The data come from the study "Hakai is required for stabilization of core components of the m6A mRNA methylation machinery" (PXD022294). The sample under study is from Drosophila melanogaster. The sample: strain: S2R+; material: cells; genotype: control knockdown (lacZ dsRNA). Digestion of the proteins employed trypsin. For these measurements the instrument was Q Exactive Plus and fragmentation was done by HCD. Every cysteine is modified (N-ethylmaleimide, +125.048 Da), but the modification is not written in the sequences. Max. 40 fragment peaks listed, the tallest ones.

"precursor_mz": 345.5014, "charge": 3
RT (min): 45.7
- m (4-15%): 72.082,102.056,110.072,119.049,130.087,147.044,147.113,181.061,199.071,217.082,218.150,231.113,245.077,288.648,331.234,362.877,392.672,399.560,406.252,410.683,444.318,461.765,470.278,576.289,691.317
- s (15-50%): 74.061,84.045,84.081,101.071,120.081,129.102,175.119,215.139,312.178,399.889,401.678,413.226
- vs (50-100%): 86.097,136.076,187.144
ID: TIEDYTHR (0.99)
Theoretical neutral mass: 1033.4829 Da
Cleavages seen: 6 of 7
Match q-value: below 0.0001
Measured neutral mass: 1033.482 Da
Fragment annotation: 74.061: a1 | 84.045: imm E-H2O | 86.097: imm L/I | 102.056: imm E | 110.072: imm H | 136.076: imm Y | 175.119: y1 | 187.144: a2 | 215.139: b2 | 217.082: internal-ED-CO | 245.077: internal-ED | 288.648: y4^2 | 312.178: y2 | 401.678: y6-H2O^2 | 410.683: y6^2 | 413.226: y3 | 576.289: y4 | 691.317: y5